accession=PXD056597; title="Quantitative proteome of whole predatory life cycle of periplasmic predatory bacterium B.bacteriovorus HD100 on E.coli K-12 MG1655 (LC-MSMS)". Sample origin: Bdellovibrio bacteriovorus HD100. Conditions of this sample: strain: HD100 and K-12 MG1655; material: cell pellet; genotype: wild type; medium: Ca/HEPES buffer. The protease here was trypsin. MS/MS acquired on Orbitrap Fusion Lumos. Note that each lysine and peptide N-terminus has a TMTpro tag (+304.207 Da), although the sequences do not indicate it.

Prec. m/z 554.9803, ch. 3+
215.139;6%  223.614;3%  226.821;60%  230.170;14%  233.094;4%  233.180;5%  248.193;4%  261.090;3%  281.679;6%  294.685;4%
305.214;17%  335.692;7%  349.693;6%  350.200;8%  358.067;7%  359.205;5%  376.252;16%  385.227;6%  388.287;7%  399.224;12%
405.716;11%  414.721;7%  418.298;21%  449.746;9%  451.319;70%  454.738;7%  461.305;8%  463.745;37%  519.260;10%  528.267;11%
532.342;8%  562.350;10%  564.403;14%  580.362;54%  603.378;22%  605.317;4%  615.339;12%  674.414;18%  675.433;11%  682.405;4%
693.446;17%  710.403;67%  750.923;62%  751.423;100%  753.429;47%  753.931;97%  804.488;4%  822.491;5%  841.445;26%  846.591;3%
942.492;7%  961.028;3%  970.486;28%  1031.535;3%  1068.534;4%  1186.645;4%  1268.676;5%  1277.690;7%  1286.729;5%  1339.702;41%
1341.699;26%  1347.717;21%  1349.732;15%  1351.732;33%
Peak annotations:
281.679 → y2-18^2
305.214 → whole tag
418.298 → b1
451.319 → y1
562.350 → y2-18
580.362 → y2
675.433 → y3-18
682.405 → a3
693.446 → y3
710.403 → b3
822.491 → y4
841.445 → b4
942.492 → a5
970.486 → b5
Peptide matches:
- LYEMEIEK (firm)
Mods: only the fixed ones | Elemental formula: C63[13C]14H125N11[15N]4O22S | Monoisotopic mass: 1661.9195 Da | Mass error: -0.3 ppm | Matched intensity: 29% | Bond coverage: 6 of 7 | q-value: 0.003 | Source protein: Peptide chain release factor 2 (prfB, Q6MMY2) | Position in protein: 243-250 | Precursor neutral mass: 1661.919 Da | Order taken from the database: Y2-E3